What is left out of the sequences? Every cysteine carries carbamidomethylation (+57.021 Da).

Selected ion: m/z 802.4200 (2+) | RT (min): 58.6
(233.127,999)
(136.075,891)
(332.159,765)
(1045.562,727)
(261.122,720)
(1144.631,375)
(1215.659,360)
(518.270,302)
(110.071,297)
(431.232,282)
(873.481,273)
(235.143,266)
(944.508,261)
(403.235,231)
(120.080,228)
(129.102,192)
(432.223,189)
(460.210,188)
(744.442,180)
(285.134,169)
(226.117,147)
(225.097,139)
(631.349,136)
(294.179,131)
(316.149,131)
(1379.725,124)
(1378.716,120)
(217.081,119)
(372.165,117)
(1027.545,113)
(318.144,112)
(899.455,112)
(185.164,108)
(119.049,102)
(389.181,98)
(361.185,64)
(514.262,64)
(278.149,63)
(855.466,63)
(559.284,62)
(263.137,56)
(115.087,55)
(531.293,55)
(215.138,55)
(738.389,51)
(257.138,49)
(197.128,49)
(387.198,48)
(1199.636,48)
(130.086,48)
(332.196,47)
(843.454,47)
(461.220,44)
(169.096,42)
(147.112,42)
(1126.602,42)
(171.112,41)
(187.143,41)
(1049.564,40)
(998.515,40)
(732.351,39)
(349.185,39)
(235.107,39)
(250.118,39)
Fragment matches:
- imm H, 110.071
- imm F, 120.080
- y1-H2O, 129.102
- y1-NH3, 130.086
- imm Y, 136.075
- y1, 147.112
- internal-AP, 169.096
- internal-AV, 171.112
- internal-SH, 225.097
- b3, 226.117
- internal-PY-CO, 233.127
- internal-YA, 235.107
- internal-HF-CO, 257.138
- internal-PY, 261.122
- internal-HF, 285.134
- y2, 294.179
- internal-APY, 332.159
- a4, 361.185
- internal-SHF, 372.165
- b4, 389.181
- y3, 431.232
- a5, 432.223
- b5, 460.210
- y4, 518.270
- a6, 531.293
- b6, 559.284
- y5, 631.349
- y13++, 738.389
- y6, 744.442
- y7-H2O, 855.466
- y7, 873.481
- y8, 944.508
- y9-H2O, 1027.545
- y9, 1045.562
- y10-H2O, 1126.602
- y10, 1144.631
- y11, 1215.659
- y12, 1378.716
- y12 isotope, 1379.725
Putative peptide: GAPYAVTAELLSHFK
Reliability: very strong, 99%
Close rivals: none close
Mods: none; Calculated mass: 1602.8406 Da; Error: -9.4 ppm; Intensity explained: 82%; Bond coverage: 13 of 14; Protein match: Ethanolamine-phosphate cytidylyltransferase (PCYT2, Q99447); Position in protein: 287-301; Order taken from the database: G1-A2

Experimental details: Taxonomy: Homo sapiens. Ions fragmented via HCD.